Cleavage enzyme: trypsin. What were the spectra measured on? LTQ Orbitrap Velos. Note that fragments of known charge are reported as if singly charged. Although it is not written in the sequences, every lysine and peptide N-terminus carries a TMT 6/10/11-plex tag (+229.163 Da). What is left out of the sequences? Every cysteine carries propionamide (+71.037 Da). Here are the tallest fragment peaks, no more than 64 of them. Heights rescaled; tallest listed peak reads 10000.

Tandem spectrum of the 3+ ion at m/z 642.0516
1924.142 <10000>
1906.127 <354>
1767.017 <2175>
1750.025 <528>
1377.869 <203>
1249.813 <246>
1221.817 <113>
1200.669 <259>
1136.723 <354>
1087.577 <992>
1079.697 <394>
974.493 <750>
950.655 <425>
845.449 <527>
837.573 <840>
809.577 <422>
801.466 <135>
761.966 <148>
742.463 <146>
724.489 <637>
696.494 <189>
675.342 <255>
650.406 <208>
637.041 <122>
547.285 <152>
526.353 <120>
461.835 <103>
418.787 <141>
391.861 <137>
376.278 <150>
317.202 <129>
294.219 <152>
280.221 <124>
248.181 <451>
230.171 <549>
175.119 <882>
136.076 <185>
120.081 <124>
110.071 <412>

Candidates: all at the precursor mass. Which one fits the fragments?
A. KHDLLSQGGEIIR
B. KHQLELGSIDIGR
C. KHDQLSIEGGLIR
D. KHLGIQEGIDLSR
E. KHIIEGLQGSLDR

KHIIEGLQGSLDR, option E. A count of matched b and y ions gives 5 for A, 5 for B, 5 for C, 7 for D and 16 for E.

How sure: 99%
Peak labels: y1 (175.119), y5 (547.285), y6 (675.342), y8 (845.449), y9 (974.493), y10 (1087.577), y11 (1200.669), b1 2+ (294.219), b2 (724.489), b3 (837.573), b4 (950.655), b5 (1079.697), b6 (1136.723), b7 (1249.813), b8 (1377.869), b12 (1750.025), a2 (696.494), a3 (809.577), a7 (1221.817), prec (1924.142), H immonium (110.071), intact tag (230.171)